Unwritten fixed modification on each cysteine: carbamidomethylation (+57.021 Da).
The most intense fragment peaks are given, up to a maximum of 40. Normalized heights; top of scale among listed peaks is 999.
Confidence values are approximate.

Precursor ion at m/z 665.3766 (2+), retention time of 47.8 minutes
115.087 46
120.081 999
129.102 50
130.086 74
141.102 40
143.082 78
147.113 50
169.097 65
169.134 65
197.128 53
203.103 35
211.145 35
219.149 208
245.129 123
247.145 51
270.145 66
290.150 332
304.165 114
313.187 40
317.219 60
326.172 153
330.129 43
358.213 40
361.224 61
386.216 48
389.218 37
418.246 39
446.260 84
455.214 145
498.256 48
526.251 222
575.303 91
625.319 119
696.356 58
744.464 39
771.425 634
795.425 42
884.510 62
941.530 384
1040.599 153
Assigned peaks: 147.113 = y(1) +K | 317.219 = y(3) +AV | 446.260 = y(4) +E | 575.303 = y(5) +E | 771.425 = y(7) +PV | 386.216 = y(7)(2+) | 884.510 = y(8) +L | 941.530 = y(9) +G | 1040.599 = y(10) +V | 143.082 = b(2) +AA | 290.150 = b(3) +F | 389.218 = b(4) +V | 129.102 = y(1)-H2O | 130.086 = y(1)-NH3 | 115.087 = a(2) | 361.224 = a(4) | 169.134 = int(PV-CO) | 197.128 = int(PV) | 211.145 = int(LP) | 219.149 = int(FV-CO) | 247.145 = int(FV) | 304.165 = int(FVG) | 326.172 = int(PVE) | 330.129 = int(EEA) | 455.214 = int(PVEE) | 526.251 = int(PVEEA) | 625.319 = int(PVEEAV) | 120.081 = imm(F)
ID: AAFVGLPVEEAVK (prob. 0.99)
Calculated mass: 1328.7340 Da | Precursor error: +3.5 ppm | Matched intensity: 88% | Backbone bonds with an ion: 9 of 12 | From protein: COP9 signalosome complex subunit 8 (COPS8, Q99627) | Organism: Homo sapiens | Observed mass: 1328.739 Da

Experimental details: Sample from Homo sapiens. Sample conditions: clinical group: histologically normal; time: adult; material: esophagus; extract: basic reversed-phase peptide fractionation; method: basic reversed-phase fractionation, LTQ Orbitrap Velos; fraction: 20. Peptides were fragmented with HCD.